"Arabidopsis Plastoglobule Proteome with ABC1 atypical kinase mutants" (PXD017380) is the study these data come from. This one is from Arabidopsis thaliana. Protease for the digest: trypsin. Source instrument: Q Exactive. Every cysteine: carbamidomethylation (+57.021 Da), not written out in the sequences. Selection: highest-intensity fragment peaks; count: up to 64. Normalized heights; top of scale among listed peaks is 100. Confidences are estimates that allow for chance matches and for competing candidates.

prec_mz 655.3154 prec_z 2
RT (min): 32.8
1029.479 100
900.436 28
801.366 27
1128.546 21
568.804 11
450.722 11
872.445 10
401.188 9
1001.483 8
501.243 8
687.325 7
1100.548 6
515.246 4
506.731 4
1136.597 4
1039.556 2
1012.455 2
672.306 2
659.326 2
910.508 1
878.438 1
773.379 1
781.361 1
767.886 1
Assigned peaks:
| m/z | ion |
|---|---|
| 501.243 | b4 |
| 687.325 | b5 |
| 801.366 | b6 |
| 401.188 | b6++ |
| 900.436 | b7 |
| 450.722 | b7++ |
| 1029.479 | b8 |
| 515.246 | b8++ |
| 1128.546 | b9 |
| 1012.455 | b8-NH3 |
| 506.731 | b8-NH3++ |
| 659.326 | a5 |
| 872.445 | a7 |
| 1001.483 | a8 |
| 1100.548 | a9 |
Suggested sequence: RSEQWNVEVY
Confidence: 0.99
Also possible: none in contention
Intensity explained: 91%
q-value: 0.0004